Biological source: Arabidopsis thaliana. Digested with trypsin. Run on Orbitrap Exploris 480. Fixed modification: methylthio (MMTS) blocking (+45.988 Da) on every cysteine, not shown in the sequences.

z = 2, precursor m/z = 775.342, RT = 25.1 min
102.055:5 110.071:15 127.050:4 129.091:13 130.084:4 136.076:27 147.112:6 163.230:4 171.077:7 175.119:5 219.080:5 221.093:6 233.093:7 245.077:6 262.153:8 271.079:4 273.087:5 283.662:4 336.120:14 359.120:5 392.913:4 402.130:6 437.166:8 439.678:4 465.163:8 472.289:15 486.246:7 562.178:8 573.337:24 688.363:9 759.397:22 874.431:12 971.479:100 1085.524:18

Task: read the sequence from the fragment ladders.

Precursor at m/z 775.342 and 2+, hence neutral mass 1548.669 Da.

y series from the C-terminal end, starting value H2O + H+ (19.018):
y1 175.119: +156.101 = R
y2 262.153: +87.034 = S
y4 472.289: +210.136 = maybe L/I + P; order not shown
y5 573.337: +101.048 = T
y6 688.363: +115.026 = possibly D
y7 759.397: +71.034 = A
y8 874.431: +115.034 = D
y9 971.479: +97.048 = P
y10 1085.524: +114.045 = N
Last y -> MH+ (whole peptide): 464.15 = a gap (residues unknown)

Stepping through the b ions from the N-terminus, beginning from a proton (1.007):
b2 221.093: +220.086 = maybe G + Y; order not shown
b3 336.120: +115.027 = D
b4 465.163: +129.043 = E

These singly charged ions give only part of the sequence: [220.086]DENPDA[115.026]T[210.136]SR.

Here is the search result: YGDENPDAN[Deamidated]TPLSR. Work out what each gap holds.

220.086: YG, 220.085 by calculation
115.026: N[Deamidated], 115.027 by calculation
210.136: PL, 210.137 by calculation
Total: 1548.669 Da calculated, 1548.669 Da from the precursor.

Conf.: 0.99
Interpreted peaks: 175.119 is y1; 262.153 is y2; 472.289 is y4; 573.337 is y5; 688.363 is y6; 759.397 is y7; 874.431 is y8; 971.479 is y9; 486.246 is y9 2+; 1085.524 is y10; 221.093 is b2; 336.120 is b3; 465.163 is b4; 562.178 is b5-NH3; 437.166 is a4; 245.077 is int(DE); 359.120 is int(DEN); 102.055 is imm. E; 136.076 is imm. Y